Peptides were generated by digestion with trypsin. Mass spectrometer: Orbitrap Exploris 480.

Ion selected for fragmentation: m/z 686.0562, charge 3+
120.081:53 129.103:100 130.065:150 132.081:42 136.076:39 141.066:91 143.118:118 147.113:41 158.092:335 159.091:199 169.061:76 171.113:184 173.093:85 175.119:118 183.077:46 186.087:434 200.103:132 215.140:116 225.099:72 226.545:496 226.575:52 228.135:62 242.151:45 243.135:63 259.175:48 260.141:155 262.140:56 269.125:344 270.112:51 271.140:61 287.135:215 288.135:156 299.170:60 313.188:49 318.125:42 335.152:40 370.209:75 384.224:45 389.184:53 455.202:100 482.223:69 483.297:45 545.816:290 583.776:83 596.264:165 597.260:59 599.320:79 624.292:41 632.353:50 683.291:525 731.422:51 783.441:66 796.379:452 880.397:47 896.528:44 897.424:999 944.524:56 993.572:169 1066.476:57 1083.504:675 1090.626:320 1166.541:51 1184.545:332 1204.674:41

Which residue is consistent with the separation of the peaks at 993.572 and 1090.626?
That is a gap of 97.054, so it matches proline (P) (residue mass 97.053).

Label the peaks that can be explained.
[(1090.63, "y10"), (545.82, "y10++"), (171.11, "b2"), (993.57, "y9"), (143.12, "a2"), (129.10, "y1-H2O"), (599.32, "y5"), (370.21, "b4"), (783.44, "y7"), (262.14, "y2"), (483.30, "b5"), (242.15, "b3"), (896.53, "y8"), (147.11, "y1"), (1204.67, "y11")]

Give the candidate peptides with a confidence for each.
VAAQIALNANPPLAIHSIDK (very high)
Probably mixed in: NATWTLSNFC(cam)R, 2+, precursor 685.32. Ions: y1 175.12, b2 186.09, b3 287.14, y2 335.15, y3 482.22, y4 596.26, y5 683.29, y6 796.38, y7 897.42, y8 1083.50